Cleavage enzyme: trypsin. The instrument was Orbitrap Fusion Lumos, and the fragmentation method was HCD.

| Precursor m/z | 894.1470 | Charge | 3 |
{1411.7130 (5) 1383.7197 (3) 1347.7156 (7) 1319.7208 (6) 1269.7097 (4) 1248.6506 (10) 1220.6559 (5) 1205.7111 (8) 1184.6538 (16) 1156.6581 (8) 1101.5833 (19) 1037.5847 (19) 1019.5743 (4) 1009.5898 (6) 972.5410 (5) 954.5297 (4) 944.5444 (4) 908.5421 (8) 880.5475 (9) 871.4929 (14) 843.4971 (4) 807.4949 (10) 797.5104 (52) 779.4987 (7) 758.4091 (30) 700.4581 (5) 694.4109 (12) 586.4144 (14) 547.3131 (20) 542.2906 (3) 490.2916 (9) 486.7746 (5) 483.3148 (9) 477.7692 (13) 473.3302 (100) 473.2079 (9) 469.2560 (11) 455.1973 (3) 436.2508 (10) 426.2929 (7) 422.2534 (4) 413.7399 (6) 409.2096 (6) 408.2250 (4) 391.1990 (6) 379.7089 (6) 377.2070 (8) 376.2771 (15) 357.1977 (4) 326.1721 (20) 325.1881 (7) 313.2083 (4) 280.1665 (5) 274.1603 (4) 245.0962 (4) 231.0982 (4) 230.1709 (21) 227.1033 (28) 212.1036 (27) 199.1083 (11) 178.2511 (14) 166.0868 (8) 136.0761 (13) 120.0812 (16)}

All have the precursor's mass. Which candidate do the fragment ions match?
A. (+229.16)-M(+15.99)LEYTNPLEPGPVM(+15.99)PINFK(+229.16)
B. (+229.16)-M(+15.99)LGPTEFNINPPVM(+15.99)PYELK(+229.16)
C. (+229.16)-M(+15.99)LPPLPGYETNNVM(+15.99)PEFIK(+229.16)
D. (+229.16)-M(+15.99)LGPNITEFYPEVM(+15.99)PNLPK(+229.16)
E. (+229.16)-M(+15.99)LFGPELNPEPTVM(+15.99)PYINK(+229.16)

(+229.16)-M(+15.99)LGPNITEFYPEVM(+15.99)PNLPK(+229.16), choice D. Per candidate, the matched b and y ions number 4 for A, 5 for B, 3 for C, 16 for D and 3 for E.

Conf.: confident
Assigned peaks: [(120.0812, "Imm-F"), (136.0761, "Imm-Y"), (199.1083, "internal PE-CO"), (212.1036, "internal PN"), (227.1033, "internal PE"), (230.1709, "intact tag"), (231.0982, "internal TE"), (245.0962, "internal M(+15.99)P"), (325.1881, "internal PNI"), (326.1721, "internal PEV"), (376.2771, "y1"), (377.2070, "b1"), (426.2929, "b2-CH4SO"), (473.2079, "internal PEVM(+15.99)"), (473.3302, "y2"), (483.3148, "b3-CH4SO"), (490.2916, "b2"), (547.3131, "b3"), (586.4144, "y3"), (694.4109, "b5-CH4SO"), (700.4581, "y4"), (758.4091, "b5"), (797.5104, "y5"), (807.4949, "b6-CH4SO"), (843.4971, "a6"), (871.4929, "b6"), (880.5475, "y6-CH4SO"), (908.5421, "b7-CH4SO"), (944.5444, "y6"), (954.5297, "b7-H2O"), (972.5410, "b7"), (1037.5847, "b8-CH4SO"), (1101.5833, "b8"), (1184.6538, "b9-CH4SO"), (1205.7111, "y9-CH4SO"), (1220.6559, "a9"), (1248.6506, "b9"), (1269.7097, "y9"), (1347.7156, "b10-CH4SO"), (1383.7197, "a10"), (1411.7130, "b10")]